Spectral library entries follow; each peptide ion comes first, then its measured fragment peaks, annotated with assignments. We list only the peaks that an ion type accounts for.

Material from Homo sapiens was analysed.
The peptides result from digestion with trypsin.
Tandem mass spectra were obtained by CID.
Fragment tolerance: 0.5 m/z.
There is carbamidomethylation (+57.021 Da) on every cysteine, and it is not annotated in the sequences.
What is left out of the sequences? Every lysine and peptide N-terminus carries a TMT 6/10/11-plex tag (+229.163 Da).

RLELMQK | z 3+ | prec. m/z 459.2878
-----
- 314.9   74 [b3(2+)]
- 371.4   32 [b4(2+)]
- 376.3   81 [y1]
- 377.3   15 [y1 iso1]
- 436.9   51 [b5(2+)]
- 453.5   44 [precursor-H2O(3+)]
- 504.4   100 [y2]
- 600.3   8 [a3]
- 628.5   8 [b3]
- 635.3   40 [y3]
- 636.4   11 [y3 iso1]
- 724.4   42 [b4-NH3]
- 725.5   16 [b4-NH3 iso1]
- 741.4   8 [b4]
- 748.4   23 [y4]
- 749.4   6 [y4 iso1]
-----
Estimated probability: 98%

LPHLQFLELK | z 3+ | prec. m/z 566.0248
-----
- 345.8   11 [b4(2+)]
- 376.2   84 [y1]
- 377.2   13 [y1 iso1]
- 409.9   58 [b5(2+)]
- 483.4   93 [b6(2+)]
- 489.3   41 [y2]
- 490.1   9 [y2 iso1]
- 504.1   20 [y6(2+)]
- 540.0   62 [b7(2+)]
- 559.4   10 [b3-H2O]
- 577.3   15 [b3]
- 578.2   6 [b3 iso1]
- 604.6   100 [b8(2+)]
- 618.5   63 [y3]
- 619.5   6 [y3 iso1]
- 661.0   59 [b9(2+)]
- 677.7   8 [y9(2+)]
- 690.4   17 [b4]
- 731.6   36 [y4]
- 732.7   4 [y4 iso1]
- 878.5   30 [y5]
- 879.4   7 [y5 iso1]
- 1006.4   4 [y6]
-----
Estimated probability: 99%

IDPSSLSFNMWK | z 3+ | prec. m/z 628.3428
-----
- 347.3   2 [y3(2+)]
- 376.3   41 [y1]
- 377.2   6 [y1 iso1]
- 404.4   3 [y4(2+)]
- 412.8   3 [b6-H2O(2+)]
- 456.4   7 [b7-H2O(2+)]
- 458.3   4 [b2]
- 465.4   10 [b7(2+)]
- 477.9   3 [y5(2+)]
- 521.4   2 [y6(2+)]
- 529.9   19 [b8-H2O(2+)]
- 562.3   64 [y2]
- 563.4   13 [y2 iso1]
- 595.9   14 [b9(2+)]
- 661.5   100 [b10(2+)]
- 693.6   13 [y3]
- 711.4   2 [b5-H2O]
- 729.3   3 [b5]
- 730.3   1 [b5 iso1]
- 754.3   13 [b11(2+)]
- 807.4   7 [y4]
- 808.4   2 [y4 iso1]
- 842.4   11 [b6]
- 843.5   2 [b6 iso1]
- 911.5   5 [b7-H2O]
- 912.6   1 [b7-H2O iso1]
- 929.5   8 [b7]
- 930.5   2 [b7 iso1]
- 937.4   2 [y5-NH3]
- 1076.6   3 [b8]
- 1077.6   1 [b8 iso1]
- 1190.6   2 [b9]
- 1191.7   1 [b9 iso1]
-----
Estimated probability: 99%

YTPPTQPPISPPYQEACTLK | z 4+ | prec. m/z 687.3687
-----
- 376.3   53 [y1]
- 377.3   11 [y1 iso1]
- 489.3   23 [y2]
- 490.4   6 [y2 iso1]
- 494.2   9 [b2]
- 495.2   3 [b2 iso1]
- 590.3   15 [y3]
- 591.5   6 [y3 iso1]
- 656.3   41 [b10(2+)]
- 750.4   13 [y4]
- 751.5   5 [y4 iso1]
- 761.8   5 [y11(2+)]
- 789.4   3 [b5]
- 821.5   2 [y5]
- 858.1   10 [y13-H2O(2+)]
- 915.9   42 [y14(2+)]
- 917.4   100 [b6]
- 918.5   47 [b6 iso1]
-----
Estimated probability: 99%